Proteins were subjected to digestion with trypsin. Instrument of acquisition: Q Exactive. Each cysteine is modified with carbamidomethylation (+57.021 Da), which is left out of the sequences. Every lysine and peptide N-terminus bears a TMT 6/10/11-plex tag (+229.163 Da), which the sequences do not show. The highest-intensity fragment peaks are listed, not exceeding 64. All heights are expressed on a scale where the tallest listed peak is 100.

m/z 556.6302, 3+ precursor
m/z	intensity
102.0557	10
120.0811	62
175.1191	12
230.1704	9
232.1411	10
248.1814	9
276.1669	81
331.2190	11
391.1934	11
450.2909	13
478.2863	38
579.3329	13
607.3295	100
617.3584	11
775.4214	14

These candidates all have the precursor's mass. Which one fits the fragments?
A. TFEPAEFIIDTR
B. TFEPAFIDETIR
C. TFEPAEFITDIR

Answer: A (TFEPAEFIIDTR).

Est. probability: 99%
Interpreted peaks:
mz,ion
102.0557,immonium E
120.0811,immonium F
175.1191,y1
230.1704,tag ion
276.1669,y2
331.2190,b1
391.1934,y3
450.2909,a2
478.2863,b2
579.3329,a3
607.3295,b3
617.3584,y5
775.4214,b5